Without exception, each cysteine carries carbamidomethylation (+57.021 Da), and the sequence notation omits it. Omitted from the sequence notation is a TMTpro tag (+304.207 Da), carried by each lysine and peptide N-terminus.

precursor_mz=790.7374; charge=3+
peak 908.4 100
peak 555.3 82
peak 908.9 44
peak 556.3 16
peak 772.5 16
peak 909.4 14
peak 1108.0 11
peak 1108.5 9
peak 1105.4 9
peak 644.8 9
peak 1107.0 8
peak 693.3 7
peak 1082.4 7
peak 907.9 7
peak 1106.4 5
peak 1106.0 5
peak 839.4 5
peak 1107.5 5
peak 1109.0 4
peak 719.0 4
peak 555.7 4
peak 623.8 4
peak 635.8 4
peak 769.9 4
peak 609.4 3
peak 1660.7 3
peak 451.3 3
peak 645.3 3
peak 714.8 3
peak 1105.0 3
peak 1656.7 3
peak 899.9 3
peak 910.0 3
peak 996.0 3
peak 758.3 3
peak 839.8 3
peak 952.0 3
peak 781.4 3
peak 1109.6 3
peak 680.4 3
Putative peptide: SWDNCDEGKDPAVIR, about even
Labelled peaks: 908.4 [b10²⁺], 555.3 [y5], 644.8 [y9²⁺], 693.3 [b3], 1082.4 [b6], 839.4 [y12²⁺], 635.8 [y9-H2O²⁺]

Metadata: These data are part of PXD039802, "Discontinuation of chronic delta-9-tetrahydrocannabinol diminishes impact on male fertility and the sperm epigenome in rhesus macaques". Taxon: Macaca mulatta. Sample conditions: run type: fraction series; material: seminal fluid; mixed conditions: pre-THC, moderate THC, heavy THC and post-discontinuation samples plus pooled reference. Proteolysis was carried out with trypsin. Recorded on Orbitrap Fusion. Fragment m/z values are accurate only to about 0.5.